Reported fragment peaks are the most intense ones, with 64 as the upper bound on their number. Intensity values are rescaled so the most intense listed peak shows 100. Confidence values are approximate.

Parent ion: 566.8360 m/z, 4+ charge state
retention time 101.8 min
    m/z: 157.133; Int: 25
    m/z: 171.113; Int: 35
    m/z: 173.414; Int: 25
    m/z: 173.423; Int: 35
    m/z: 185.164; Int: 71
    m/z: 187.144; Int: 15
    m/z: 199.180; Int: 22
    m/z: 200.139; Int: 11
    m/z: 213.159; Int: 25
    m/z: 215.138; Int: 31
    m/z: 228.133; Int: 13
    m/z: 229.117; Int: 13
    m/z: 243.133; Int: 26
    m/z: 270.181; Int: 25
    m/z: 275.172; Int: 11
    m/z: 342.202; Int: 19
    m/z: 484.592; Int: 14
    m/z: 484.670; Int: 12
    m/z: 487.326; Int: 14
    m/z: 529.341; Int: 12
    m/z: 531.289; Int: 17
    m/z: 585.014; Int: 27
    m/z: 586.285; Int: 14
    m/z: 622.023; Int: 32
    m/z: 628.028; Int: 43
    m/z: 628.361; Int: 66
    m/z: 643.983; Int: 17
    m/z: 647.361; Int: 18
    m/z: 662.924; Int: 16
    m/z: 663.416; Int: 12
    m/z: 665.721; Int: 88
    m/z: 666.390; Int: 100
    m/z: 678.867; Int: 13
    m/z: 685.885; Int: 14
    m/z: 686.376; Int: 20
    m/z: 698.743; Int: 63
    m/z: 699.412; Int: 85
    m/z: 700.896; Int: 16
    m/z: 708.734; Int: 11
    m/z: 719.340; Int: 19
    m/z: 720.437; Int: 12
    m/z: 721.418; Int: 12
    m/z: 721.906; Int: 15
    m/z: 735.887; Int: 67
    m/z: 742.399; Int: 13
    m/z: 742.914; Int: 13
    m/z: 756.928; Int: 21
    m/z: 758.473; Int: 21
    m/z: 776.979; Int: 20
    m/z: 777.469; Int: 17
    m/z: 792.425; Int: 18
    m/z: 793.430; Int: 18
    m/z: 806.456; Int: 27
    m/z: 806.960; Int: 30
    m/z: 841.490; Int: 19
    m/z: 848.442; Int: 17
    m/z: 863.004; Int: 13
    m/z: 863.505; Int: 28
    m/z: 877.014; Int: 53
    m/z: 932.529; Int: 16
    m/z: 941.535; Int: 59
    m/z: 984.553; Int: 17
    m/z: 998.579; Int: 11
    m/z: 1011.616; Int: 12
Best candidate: GLVIEAELDKGKGPVATVLVQK
Confidence: 99%
Close rivals: none
Modified residues: none; Elemental formula: C102H178N26O31; Calculated mass: 2263.3151 Da; Precursor mass error: -0.1 ppm; Intensity explained: 38%; Bonds covered: 12 of 21
Labelled peaks: b2 (171.113) | b3 (270.181) | y2 (275.172) | internal-VIE (342.202) | y4 (487.326) | y17(3+) (585.014) | y18(3+) (628.028) | y18(3+) isotope (628.361) | b13-NH3(2+) (647.361) | y13(2+) (662.924) | y19(3+) (665.721) | y20(3+) (698.743) | y14(2+) (720.437) | y7 (758.473) | y15(2+) (776.979) | y16(2+) (841.490) | y17(2+) (877.014) | y18-H2O(2+) (932.529) | y18(2+) (941.535) | y10 (1011.616)

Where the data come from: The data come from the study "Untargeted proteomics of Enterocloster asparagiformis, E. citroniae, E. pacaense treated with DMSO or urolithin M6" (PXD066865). Experimental condition: material: cell lysate; treatment: vehicle (DMSO); time: 4 h. The digesting enzyme was trypsin. Data were collected on Orbitrap Fusion.